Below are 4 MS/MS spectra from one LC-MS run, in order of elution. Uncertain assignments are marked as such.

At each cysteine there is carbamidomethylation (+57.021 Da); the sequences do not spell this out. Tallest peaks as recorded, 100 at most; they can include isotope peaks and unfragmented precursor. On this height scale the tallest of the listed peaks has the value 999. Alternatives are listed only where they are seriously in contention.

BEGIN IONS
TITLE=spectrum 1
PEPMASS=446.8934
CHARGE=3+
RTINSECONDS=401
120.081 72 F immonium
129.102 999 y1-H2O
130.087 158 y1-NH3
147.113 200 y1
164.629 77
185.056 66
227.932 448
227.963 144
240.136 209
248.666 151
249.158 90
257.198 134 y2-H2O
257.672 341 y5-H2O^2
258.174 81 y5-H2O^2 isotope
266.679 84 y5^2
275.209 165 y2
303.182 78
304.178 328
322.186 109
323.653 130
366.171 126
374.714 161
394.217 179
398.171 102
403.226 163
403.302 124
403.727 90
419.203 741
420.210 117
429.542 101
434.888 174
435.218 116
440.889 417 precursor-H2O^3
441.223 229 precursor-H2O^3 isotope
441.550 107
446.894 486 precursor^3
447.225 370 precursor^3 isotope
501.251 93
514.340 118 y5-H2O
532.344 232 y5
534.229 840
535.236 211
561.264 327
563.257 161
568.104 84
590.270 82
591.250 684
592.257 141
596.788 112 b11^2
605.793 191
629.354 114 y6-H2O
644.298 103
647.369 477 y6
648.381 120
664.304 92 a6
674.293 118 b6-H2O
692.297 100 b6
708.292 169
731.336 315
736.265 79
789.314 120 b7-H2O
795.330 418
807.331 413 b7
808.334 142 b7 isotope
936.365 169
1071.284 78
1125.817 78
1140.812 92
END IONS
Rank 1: SFERGDDISGKK
Certainty: medium

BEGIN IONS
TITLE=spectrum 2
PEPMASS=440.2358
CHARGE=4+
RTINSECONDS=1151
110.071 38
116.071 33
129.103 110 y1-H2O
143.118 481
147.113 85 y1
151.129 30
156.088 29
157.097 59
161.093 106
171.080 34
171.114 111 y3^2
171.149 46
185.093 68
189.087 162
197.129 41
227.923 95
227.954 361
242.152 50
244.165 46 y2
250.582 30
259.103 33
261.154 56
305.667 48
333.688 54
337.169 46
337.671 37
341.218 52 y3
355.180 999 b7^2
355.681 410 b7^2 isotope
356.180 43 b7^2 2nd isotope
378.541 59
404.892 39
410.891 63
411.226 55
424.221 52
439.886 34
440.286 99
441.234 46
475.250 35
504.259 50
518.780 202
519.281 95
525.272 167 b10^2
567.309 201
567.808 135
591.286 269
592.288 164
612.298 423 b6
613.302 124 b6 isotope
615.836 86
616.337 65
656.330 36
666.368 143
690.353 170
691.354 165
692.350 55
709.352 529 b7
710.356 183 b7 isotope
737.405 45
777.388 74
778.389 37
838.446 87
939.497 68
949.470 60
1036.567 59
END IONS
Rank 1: DAPKEAPPKDAPAEPPK
Certainty: low
Likely interfering peptide: TSVSGNWK [z=2] - b2 189.087, y4 504.259, y5 591.286, y6 690.353, y7 777.388

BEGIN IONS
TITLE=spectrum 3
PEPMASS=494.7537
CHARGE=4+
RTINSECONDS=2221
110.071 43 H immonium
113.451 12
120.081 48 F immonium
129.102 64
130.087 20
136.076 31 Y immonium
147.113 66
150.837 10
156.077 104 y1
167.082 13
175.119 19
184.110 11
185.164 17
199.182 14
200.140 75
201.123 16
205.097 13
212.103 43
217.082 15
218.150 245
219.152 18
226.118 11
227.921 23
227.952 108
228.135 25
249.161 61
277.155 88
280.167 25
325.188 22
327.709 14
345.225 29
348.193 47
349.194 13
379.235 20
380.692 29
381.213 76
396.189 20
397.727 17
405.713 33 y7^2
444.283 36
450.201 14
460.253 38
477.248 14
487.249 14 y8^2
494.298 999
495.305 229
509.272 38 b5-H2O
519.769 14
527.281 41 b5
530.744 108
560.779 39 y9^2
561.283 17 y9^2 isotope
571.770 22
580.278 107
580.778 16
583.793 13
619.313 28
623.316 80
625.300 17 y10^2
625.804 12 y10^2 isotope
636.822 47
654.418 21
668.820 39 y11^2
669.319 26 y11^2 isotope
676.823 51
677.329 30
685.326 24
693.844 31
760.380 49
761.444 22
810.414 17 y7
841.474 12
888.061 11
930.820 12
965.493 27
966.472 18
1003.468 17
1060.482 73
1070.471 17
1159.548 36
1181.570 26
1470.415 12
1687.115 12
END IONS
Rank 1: IPQSTLSEFYPRDSAKH
Certainty: fairly high
Molecular formula: C88H134N24O28; Mass error: +2.9 ppm

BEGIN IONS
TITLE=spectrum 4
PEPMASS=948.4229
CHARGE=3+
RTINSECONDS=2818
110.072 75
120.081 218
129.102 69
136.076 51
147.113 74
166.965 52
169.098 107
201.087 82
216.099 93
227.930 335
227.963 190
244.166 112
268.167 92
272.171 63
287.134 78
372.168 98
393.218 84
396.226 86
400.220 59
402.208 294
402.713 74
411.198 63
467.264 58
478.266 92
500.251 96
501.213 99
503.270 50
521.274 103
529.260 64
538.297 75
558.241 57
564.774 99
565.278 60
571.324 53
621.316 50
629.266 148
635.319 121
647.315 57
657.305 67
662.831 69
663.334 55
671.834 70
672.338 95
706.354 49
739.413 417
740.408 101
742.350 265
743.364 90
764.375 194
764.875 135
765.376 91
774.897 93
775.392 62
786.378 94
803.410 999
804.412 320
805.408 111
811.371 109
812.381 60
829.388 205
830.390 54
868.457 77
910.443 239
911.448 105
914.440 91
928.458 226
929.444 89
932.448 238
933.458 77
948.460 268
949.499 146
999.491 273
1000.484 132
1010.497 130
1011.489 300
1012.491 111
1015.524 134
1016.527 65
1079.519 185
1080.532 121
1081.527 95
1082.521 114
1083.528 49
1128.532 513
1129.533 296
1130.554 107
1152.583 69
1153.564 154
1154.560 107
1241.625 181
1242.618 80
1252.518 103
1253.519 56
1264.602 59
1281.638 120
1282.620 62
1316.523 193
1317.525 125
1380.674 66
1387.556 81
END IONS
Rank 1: none found

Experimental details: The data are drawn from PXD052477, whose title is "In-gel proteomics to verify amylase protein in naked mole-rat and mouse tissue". The study's record names Mus musculus and Heterocephalus glaber. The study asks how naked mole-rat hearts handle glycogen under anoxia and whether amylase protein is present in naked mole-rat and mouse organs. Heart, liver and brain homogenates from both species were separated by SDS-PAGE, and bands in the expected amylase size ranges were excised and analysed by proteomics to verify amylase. Sample conditions: extract: in-gel tryptic digest. Digestion enzyme: trypsin. Mass spectrometer: Orbitrap Exploris 480. Fragmentation method: HCD.